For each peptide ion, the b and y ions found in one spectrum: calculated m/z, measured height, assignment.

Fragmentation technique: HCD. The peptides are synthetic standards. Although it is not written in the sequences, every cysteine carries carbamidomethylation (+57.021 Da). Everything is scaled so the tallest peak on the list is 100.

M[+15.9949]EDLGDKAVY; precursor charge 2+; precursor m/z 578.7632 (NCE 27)
[182.081,100] [y1]
[277.085,34] [b2]
[281.150,24] [y2]
[352.187,1] [y3]
[383.211,1] [y7²⁺]
[392.112,45] [b3]
[403.173,7] [b7²⁺]
[438.692,44] [b8²⁺]
[480.282,4] [y4]
[488.226,19] [b9²⁺]
[505.196,13] [b4]
[562.218,4] [b5]
[595.309,3] [y5]
[652.330,28] [y6]
[677.245,8] [b6]
[765.414,11] [y7]
[805.340,9] [b7]
[876.377,41] [b8]
[880.441,19] [y8]
[975.445,30] [b9]
[1009.484,4] [y9]

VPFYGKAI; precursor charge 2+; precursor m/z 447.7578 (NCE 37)
[132.102,71] [y1]
[197.128,52] [b2]
[203.139,43] [y2]
[276.163,2] [y5²⁺]
[331.234,66] [y3]
[344.197,10] [b3]
[349.697,3] [y6²⁺]
[388.255,97] [y4]
[398.224,65] [y7²⁺]
[507.260,3] [b4]
[551.319,100] [y5]
[692.377,2] [b6]
[698.387,69] [y6]
[763.414,1] [b7]
[795.440,11] [y7]

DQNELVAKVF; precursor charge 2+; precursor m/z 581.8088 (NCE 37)
[166.086,41] [y1]
[244.093,100] [b2]
[265.155,19] [y2]
[282.181,2] [y5²⁺]
[358.136,20] [b3]
[393.250,29] [y3]
[403.245,1] [y7²⁺]
[464.287,26] [y4]
[487.178,26] [b4]
[563.355,11] [y5]
[600.262,8] [b5]
[676.439,6] [y6]
[699.331,4] [b6]
[770.368,3] [b7]
[805.482,2] [y7]
[919.525,3] [y8]
[997.531,2] [b9]

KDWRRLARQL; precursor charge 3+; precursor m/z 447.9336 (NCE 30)
[132.102,19] [y1]
[244.129,41] [b2]
[260.160,3] [y2]
[300.695,1] [y5²⁺]
[371.709,24] [b5²⁺]
[378.746,15] [y6²⁺]
[428.251,34] [b6²⁺]
[456.796,3] [y7²⁺]
[463.770,3] [b7²⁺]
[487.299,10] [y4]
[541.820,35] [b8²⁺]
[549.836,100] [y8²⁺]
[600.383,17] [y5]
[605.849,3] [b9²⁺]
[607.349,31] [y9²⁺]

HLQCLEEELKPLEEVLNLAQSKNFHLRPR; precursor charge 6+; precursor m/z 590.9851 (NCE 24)
[175.119,1] [y1]
[251.150,7] [b2]
[270.123,28] [b4²⁺]
[326.665,26] [b5²⁺]
[379.209,13] [b3]
[391.187,22] [b6²⁺]
[413.246,1] [y6²⁺]
[451.921,11] [y11³⁺]
[455.708,6] [b7²⁺]
[470.267,2] [y7²⁺]
[489.616,12] [y12³⁺]
[520.229,3] [b8²⁺]
[527.630,64] [y13³⁺]
[539.240,100] [b4]
[540.608,2] [b13³⁺]
[565.325,97] [y14³⁺]
[577.831,9] [y9²⁺]
[583.622,2] [b14³⁺]
[598.348,46] [y15³⁺]
[640.819,2] [b10²⁺]
[641.362,26] [y16³⁺]
[641.860,11] [y10²⁺]
[652.324,42] [b5]
[677.379,25] [y11²⁺]
[684.376,5] [y17³⁺]
[733.921,7] [y12²⁺]
[745.887,7] [b12²⁺]
[754.422,21] [y19³⁺]
[781.366,17] [b6]
[790.942,12] [y13²⁺]
[810.409,9] [b13²⁺]
[847.484,6] [y14²⁺]
[874.930,22] [b14²⁺]
[910.409,4] [b7]
[924.464,10] [b15²⁺]
[1039.451,2] [b8]
[1152.535,4] [b9]

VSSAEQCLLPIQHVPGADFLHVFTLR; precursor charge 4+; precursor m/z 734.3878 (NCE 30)
[175.119,10] [y1]
[187.108,13] [b2]
[386.727,17] [y6²⁺]
[474.219,4] [b5]
[516.803,3] [y8²⁺]
[536.319,21] [y4]
[574.317,4] [y9²⁺]
[602.278,4] [b6]
[635.388,22] [y5]
[649.691,62] [y17³⁺]
[686.872,100] [y12²⁺]
[687.386,77] [y18³⁺]
[725.081,3] [y19³⁺]
[736.406,5] [y13²⁺]
[772.446,25] [y6]
[778.424,21] [y20³⁺]
[804.936,5] [y14²⁺]
[821.111,8] [y21³⁺]
[868.965,5] [y15²⁺]
[885.531,7] [y7]
[974.034,53] [y17²⁺]
[988.477,3] [b9]
[1030.576,14] [y18²⁺]
[1032.599,10] [y8]
[1087.118,3] [y19²⁺]
[1167.133,10] [y20²⁺]
[1372.737,60] [y12]
[1374.718,11] [y24²⁺]
[1471.806,3] [y13]

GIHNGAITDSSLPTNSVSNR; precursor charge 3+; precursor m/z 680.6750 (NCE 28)
[171.113,11] [b2]
[175.119,9] [y1]
[376.194,8] [y3]
[437.723,64] [y8²⁺]
[440.220,8] [b9²⁺]
[475.262,4] [y4]
[483.736,5] [b10²⁺]
[494.265,7] [y9²⁺]
[527.252,5] [b11²⁺]
[550.273,6] [b6]
[562.294,6] [y5]
[663.357,18] [b7]
[676.337,19] [y6]
[764.405,6] [b8]
[777.385,10] [y7]
[874.438,100] [y8]
[876.432,15] [b18²⁺]
[1053.496,14] [b11]
[1166.580,11] [b12]

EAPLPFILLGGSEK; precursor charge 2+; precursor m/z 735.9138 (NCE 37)
[147.113,7] [y1]
[201.087,34] [b2]
[276.155,6] [y2]
[298.140,23] [b3]
[363.187,7] [y3]
[411.224,3] [b4]
[420.209,14] [y4]
[477.230,67] [y5]
[530.805,15] [y10²⁺]
[587.348,2] [y11²⁺]
[590.314,58] [y6]
[655.345,1] [b6]
[703.398,59] [y7]
[816.483,47] [y8]
[963.551,27] [y9]
[1060.604,100] [y10]
[1173.688,5] [y11]
[1270.741,4] [y12]

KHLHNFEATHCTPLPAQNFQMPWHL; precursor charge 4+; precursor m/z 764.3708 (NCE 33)
[132.102,17] [y1]
[266.161,4] [b2]
[269.161,58] [y2]
[276.650,5] [y4²⁺]
[379.245,5] [b3]
[455.240,7] [y3]
[492.898,9] [b12³⁺]
[525.249,5] [b13³⁺]
[552.293,52] [y4]
[595.295,5] [b15³⁺]
[608.305,8] [b10²⁺]
[683.333,26] [y5]
[684.830,10] [y11²⁺]
[688.320,11] [b11²⁺]
[693.329,8] [y17³⁺]
[738.844,25] [b12²⁺]
[787.370,13] [b13²⁺]
[811.392,12] [y6]
[843.912,100] [b14²⁺]
[892.438,7] [b15²⁺]
[927.957,18] [b16²⁺]
[929.441,7] [b23³⁺]
[958.460,11] [y7]
[991.986,8] [b17²⁺]
[1049.008,7] [b18²⁺]
[1072.503,8] [y8]
[1300.618,10] [b22²⁺]

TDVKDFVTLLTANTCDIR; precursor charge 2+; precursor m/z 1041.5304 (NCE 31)
[175.119,20] [y1]
[217.082,20] [b2]
[288.203,83] [y2]
[316.150,19] [b3]
[403.230,5] [y3]
[444.245,7] [b4]
[559.272,47] [b5]
[664.308,6] [y5]
[706.341,32] [b6]
[778.351,30] [y6]
[805.409,35] [b7]
[849.388,36] [y7]
[883.959,13] [y15²⁺]
[906.457,17] [b8]
[933.493,17] [y16²⁺]
[950.436,85] [y8]
[1019.541,19] [b9]
[1063.520,88] [y9]
[1132.625,13] [b10]
[1176.604,44] [y10]
[1277.652,100] [y11]
[1376.720,36] [y12]
[1523.789,15] [y13]
[1638.816,18] [y14]